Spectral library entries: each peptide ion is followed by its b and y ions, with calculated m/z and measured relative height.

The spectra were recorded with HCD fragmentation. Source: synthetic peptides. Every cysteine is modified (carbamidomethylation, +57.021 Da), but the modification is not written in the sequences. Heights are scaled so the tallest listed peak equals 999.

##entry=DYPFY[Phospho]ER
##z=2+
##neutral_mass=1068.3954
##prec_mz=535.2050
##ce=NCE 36
MZ | RA | Ion
175.119 | 200 | y1
279.098 | 30 | b2
304.162 | 60 | y2
347.633 | 30 | y4^2
396.160 | 679 | y5^2
547.191 | 430 | y3
694.260 | 999 | y4
791.312 | 849 | y5
//

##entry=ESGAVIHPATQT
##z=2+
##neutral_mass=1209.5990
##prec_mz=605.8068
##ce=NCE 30
MZ | RA | Ion
120.066 | 717 | y1
217.082 | 391 | b2
248.124 | 195 | y2
274.103 | 239 | b3
345.140 | 326 | b4
349.172 | 130 | y3
444.209 | 217 | b5
517.262 | 999 | y5
557.293 | 65 | b6
654.321 | 369 | y6
694.352 | 304 | b7
767.405 | 586 | y7
862.442 | 152 | b9
866.473 | 652 | y8
937.510 | 87 | y9
963.489 | 195 | b10
994.532 | 652 | y10
1081.564 | 130 | y11
//

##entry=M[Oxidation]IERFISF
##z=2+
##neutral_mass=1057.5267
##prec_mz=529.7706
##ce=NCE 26
MZ | RA | Ion
166.086 | 490 | y1
253.118 | 939 | y2
261.127 | 80 | b2
273.639 | 10 | b4^2
347.173 | 170 | b5^2
366.202 | 50 | y3
390.169 | 40 | b3
403.715 | 70 | b6^2
447.231 | 250 | b7^2
513.271 | 10 | y4
546.270 | 60 | b4
669.372 | 80 | y5
693.339 | 290 | b5
798.414 | 350 | y6
806.423 | 999 | b6
893.455 | 410 | b7
911.499 | 60 | y7
//

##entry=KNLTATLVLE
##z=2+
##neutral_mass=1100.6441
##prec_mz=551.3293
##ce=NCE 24
MZ | RA | Ion
148.060 | 370 | y1
261.145 | 869 | y2
356.229 | 20 | b3
360.213 | 50 | y3
371.727 | 90 | b7^2
421.261 | 340 | b8^2
457.277 | 20 | b4
473.297 | 10 | y4
477.803 | 110 | b9^2
528.314 | 40 | b5
574.345 | 10 | y5
629.362 | 50 | b6
742.446 | 320 | b7
841.514 | 999 | b8
954.598 | 230 | b9
//

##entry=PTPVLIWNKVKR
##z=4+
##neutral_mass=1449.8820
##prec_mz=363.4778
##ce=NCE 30
MZ | RA | Ion
175.119 | 360 | y1
199.108 | 260 | b2
265.692 | 30 | y4^2
296.160 | 100 | b3
303.214 | 150 | y2
322.714 | 200 | y5^2
395.229 | 649 | b4
402.282 | 270 | y3
415.753 | 999 | y6^2
418.268 | 20 | y10^3
472.295 | 519 | y7^2
508.313 | 220 | b5
528.837 | 100 | y8^2
530.377 | 330 | y4
644.420 | 599 | y5
830.500 | 220 | y6
943.584 | 30 | y7
//

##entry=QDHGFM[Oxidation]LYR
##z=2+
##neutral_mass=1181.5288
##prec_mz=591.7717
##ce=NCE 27
MZ | RA | Ion
175.119 | 140 | y1
244.093 | 50 | b2
338.182 | 50 | y2
381.152 | 110 | b3
438.173 | 20 | b4
451.266 | 60 | y3
470.229 | 999 | y7^2
527.742 | 160 | y8^2
585.242 | 20 | b5
598.302 | 90 | y4
745.370 | 110 | y5
802.392 | 420 | y6
845.361 | 10 | b7
939.451 | 170 | y7
1008.424 | 20 | b8
1054.477 | 20 | y8
//

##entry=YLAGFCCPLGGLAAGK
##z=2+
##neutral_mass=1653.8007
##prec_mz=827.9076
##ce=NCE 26
MZ | RA | Ion
147.113 | 50 | y1
204.134 | 320 | y2
275.171 | 250 | y3
277.155 | 659 | b2
346.208 | 230 | y4
348.192 | 200 | b3
405.213 | 100 | b4
459.293 | 50 | y5
472.255 | 20 | y10^2
516.314 | 120 | y6
552.282 | 300 | b5
573.336 | 370 | y7
625.805 | 110 | y12^2
654.315 | 90 | y13^2
686.420 | 60 | y8
689.834 | 739 | y14^2
712.312 | 100 | b6
746.376 | 170 | y15^2
783.472 | 999 | y9
872.343 | 100 | b7
943.503 | 639 | y10
1082.480 | 60 | b9
1103.534 | 839 | y11
1139.501 | 20 | b10
1196.523 | 30 | b11
1250.602 | 180 | y12
1307.624 | 480 | y13
1309.607 | 50 | b12
1378.661 | 380 | y14
1380.644 | 60 | b13
1451.681 | 20 | b14
//

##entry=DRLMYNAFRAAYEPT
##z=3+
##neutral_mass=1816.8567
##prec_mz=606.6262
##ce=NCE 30
MZ | RA | Ion
120.066 | 30 | y1
217.118 | 440 | y2
516.260 | 10 | b4
584.290 | 30 | b9^2
655.327 | 80 | b11^2
679.323 | 10 | b5
736.859 | 200 | b12^2
793.366 | 30 | b6
801.380 | 999 | b13^2
//

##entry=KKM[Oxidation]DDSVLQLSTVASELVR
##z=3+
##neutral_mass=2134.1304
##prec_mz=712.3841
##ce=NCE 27
MZ | RA | Ion
129.102 | 207 | b2^2
175.119 | 155 | y1
274.187 | 69 | y2
387.271 | 69 | y3
410.697 | 52 | b7^2
467.239 | 138 | b8^2
516.314 | 86 | y4
531.268 | 568 | b9^2
587.810 | 448 | b10^2
601.841 | 34 | y11^2
603.346 | 431 | y5
631.326 | 224 | b11^2
674.383 | 999 | y6
681.850 | 103 | b12^2
731.385 | 155 | b13^2
766.903 | 103 | b14^2
773.452 | 500 | y7
820.387 | 172 | b7
874.499 | 586 | y8
931.482 | 34 | b17^2
933.471 | 276 | b8
961.531 | 930 | y9
1061.530 | 138 | b9
1074.615 | 293 | y10
1174.614 | 52 | b10
1202.674 | 52 | y11
1261.646 | 34 | b11
//

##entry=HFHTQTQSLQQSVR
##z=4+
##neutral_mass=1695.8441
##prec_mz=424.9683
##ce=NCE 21
MZ | RA | Ion
175.119 | 70 | y1
245.143 | 20 | y4^2
274.187 | 50 | y2
285.135 | 20 | b2
294.140 | 10 | b7^3
309.172 | 40 | y5^2
323.151 | 50 | b8^3
360.846 | 10 | b9^3
361.219 | 280 | y3
376.677 | 20 | b6^2
403.532 | 20 | b10^3
440.707 | 220 | b7^2
473.259 | 10 | y8^2
484.223 | 999 | b8^2
489.278 | 619 | y4
523.241 | 20 | b4
540.765 | 120 | b9^2
604.794 | 90 | b10^2
617.337 | 310 | y5
651.300 | 20 | b5
752.347 | 10 | b6
880.406 | 10 | b7
967.438 | 20 | b8
//

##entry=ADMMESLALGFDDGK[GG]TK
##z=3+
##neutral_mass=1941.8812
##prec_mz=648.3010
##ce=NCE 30
MZ | RA | Ion
147.113 | 50 | y1
187.071 | 240 | b2
248.160 | 90 | y2
318.112 | 220 | b3
389.190 | 20 | y6^2
449.152 | 30 | b4
462.725 | 90 | y7^2
490.298 | 40 | y3
491.235 | 70 | y8^2
547.320 | 260 | y4
547.777 | 100 | y9^2
578.195 | 30 | b5
583.296 | 70 | y10^2
639.838 | 40 | y11^2
662.347 | 270 | y5
665.227 | 30 | b6
683.354 | 50 | y12^2
747.875 | 50 | y13^2
777.374 | 509 | y6
813.396 | 50 | y14^2
849.348 | 70 | b8
878.916 | 30 | y15^2
924.442 | 250 | y7
981.464 | 999 | y8
1019.454 | 20 | b10
1094.548 | 320 | y9
1165.585 | 200 | y10
1278.669 | 30 | y11
1365.701 | 30 | y12
1494.743 | 10 | y13
//

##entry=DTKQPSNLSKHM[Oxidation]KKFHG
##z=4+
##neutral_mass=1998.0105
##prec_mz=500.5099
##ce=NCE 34
MZ | RA | Ion
173.092 | 110 | b3^2
213.098 | 500 | y2
217.082 | 519 | b2
237.121 | 50 | b4^2
285.648 | 60 | b5^2
308.682 | 30 | y5^2
329.164 | 100 | b6^2
345.177 | 310 | b3
360.167 | 210 | y3
367.196 | 20 | b10^3
372.531 | 60 | y9^3
382.200 | 120 | y6^2
410.225 | 130 | y10^3
442.727 | 70 | b8^2
448.240 | 60 | y11^3
450.729 | 470 | y7^2
473.235 | 919 | b4
488.262 | 350 | y4
504.593 | 50 | b13^3
509.601 | 500 | y13^3
514.777 | 180 | y8^2
547.291 | 190 | b14^3
552.288 | 100 | y14^3
558.293 | 999 | y9^2
594.986 | 300 | y15^3
596.314 | 210 | b15^3
614.835 | 470 | y10^2
628.668 | 50 | y16^3
657.320 | 80 | b6
671.856 | 579 | y11^2
715.372 | 200 | y12^2
756.385 | 40 | b13^2
763.392 | 80 | y6
763.898 | 320 | y13^2
771.363 | 110 | b7
827.928 | 30 | y14^2
900.451 | 80 | y7
//